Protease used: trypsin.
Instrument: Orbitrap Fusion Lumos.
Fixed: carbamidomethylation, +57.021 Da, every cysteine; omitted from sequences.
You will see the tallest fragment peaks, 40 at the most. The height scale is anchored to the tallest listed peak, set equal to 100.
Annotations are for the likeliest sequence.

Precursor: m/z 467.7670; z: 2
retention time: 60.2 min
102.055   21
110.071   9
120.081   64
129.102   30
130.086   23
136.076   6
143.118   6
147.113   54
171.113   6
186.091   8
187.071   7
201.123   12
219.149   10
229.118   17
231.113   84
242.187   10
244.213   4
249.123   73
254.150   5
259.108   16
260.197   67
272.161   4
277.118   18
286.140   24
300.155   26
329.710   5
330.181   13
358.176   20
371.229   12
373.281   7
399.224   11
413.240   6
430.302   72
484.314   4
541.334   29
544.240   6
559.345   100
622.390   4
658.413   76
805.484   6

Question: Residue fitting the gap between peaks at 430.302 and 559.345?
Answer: Spacing 129.043 -> glutamate (E), residue mass 129.043.

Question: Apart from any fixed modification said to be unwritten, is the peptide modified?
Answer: No modifications to list.

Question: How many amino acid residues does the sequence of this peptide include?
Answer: Length: 8 residues.

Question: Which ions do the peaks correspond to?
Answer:
102.055 a1
120.081 F immonium
129.102 y1-H2O
130.086 y1-NH3
143.118 int(GI-CO)
147.113 y1
171.113 int(GI)
187.071 int(EG)
201.123 int(VE-CO)
229.118 int(VE)
242.187 y2-H2O
249.123 a2
259.108 b2-H2O
260.197 y2
277.118 b2
286.140 int(VEG)
300.155 int(EGI)
329.710 y6++
358.176 b3-H2O
373.281 y3
399.224 int(VEGI)
413.240 int(EGIL)
430.302 y4
541.334 y5-H2O
544.240 b5-H2O
559.345 y5
658.413 y6
805.484 y7

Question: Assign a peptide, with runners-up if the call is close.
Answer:
1. EFVEGILK - 0.99

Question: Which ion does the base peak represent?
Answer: That peak, m/z 559.345, is y5: the last 5 residues (EGILK), charge 1+.

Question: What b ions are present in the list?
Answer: b2.